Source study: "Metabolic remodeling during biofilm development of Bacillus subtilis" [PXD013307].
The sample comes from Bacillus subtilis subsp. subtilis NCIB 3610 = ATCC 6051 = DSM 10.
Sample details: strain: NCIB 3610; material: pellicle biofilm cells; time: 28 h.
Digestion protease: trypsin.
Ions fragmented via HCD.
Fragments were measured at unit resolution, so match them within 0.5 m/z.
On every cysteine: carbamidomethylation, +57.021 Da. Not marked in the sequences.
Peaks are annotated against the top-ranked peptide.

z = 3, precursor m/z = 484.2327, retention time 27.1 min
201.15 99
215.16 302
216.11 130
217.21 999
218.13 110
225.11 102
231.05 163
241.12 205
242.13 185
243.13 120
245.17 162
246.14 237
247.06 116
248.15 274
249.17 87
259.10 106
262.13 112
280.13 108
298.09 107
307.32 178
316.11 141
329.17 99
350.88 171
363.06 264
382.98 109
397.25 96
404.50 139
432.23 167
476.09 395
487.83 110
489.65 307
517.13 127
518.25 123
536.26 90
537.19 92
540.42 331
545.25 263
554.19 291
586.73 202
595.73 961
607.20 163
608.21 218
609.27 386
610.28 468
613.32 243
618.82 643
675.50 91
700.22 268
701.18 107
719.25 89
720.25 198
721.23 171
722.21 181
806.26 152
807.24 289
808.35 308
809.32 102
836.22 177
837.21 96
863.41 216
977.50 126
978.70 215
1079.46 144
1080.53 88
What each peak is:
217.21 a_2
245.17 b_2
246.14 y_2
316.11 a_3
489.65 b_8(2+)
554.19 y_9(2+)
977.50 b_8
Hits:
1. EDVM[Oxidation]EPM[Oxidation]IDLVK: 40%